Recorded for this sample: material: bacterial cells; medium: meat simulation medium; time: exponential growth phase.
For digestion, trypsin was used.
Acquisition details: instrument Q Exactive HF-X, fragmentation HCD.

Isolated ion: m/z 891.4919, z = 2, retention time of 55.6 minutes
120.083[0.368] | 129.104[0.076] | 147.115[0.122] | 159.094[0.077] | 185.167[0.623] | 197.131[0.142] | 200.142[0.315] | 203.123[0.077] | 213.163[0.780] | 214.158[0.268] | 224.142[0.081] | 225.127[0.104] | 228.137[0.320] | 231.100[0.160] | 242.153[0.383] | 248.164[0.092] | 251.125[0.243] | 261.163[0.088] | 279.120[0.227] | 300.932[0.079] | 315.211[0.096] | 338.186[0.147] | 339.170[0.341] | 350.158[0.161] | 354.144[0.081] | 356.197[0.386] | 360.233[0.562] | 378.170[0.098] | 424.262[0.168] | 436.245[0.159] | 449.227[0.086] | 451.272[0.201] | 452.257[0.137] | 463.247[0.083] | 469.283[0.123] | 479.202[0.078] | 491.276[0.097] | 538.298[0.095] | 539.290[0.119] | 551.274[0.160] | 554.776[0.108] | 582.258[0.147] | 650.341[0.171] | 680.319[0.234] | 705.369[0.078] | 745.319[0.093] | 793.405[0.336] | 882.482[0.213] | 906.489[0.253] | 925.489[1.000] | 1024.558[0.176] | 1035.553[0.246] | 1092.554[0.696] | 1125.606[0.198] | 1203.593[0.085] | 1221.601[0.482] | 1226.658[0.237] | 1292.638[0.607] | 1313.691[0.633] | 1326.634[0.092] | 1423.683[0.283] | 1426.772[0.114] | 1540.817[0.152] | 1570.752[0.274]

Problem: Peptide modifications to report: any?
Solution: No modification to report.

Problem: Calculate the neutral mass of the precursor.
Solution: Multiplying (m/z − 1.00728) by 2 gives a neutral mass of 1780.969 Da.

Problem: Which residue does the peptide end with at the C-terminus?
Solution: R (arginine).

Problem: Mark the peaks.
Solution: 214.158 -> a(2), 224.142 -> b(2)-18, 225.127 -> b(2)-17, 242.153 -> b(2), 338.186 -> y(2), 339.170 -> b(3)-17, 356.197 -> b(3), 378.170 -> VYD internal, 451.272 -> y(3), 452.257 -> b(4)-17, 463.247 -> y(7)^2, 469.283 -> b(4), 539.290 -> b(5)-17, 882.482 -> precursor-18^2, 925.489 -> y(7), 1024.558 -> y(8), 1125.606 -> y(9), 1226.658 -> y(10), 1313.691 -> y(11), 1426.772 -> y(12), 1540.817 -> y(13)

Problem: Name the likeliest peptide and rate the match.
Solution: QLNISTTVPVYDIYR [0.90]
Looks chimeric with: VIFMAEGEILEDSTTK, 2+, precursor 891.96. Ions: 147.115 -> y(1), 213.163 -> b(2), 248.164 -> y(2), 360.233 -> b(3), 436.245 -> y(4), 491.276 -> b(4), 551.274 -> y(5), 680.319 -> y(6), 793.405 -> y(7), 906.489 -> y(8), 1092.554 -> y(10), 1221.601 -> y(11), 1292.638 -> y(12), 1423.683 -> y(13), 1570.752 -> y(14)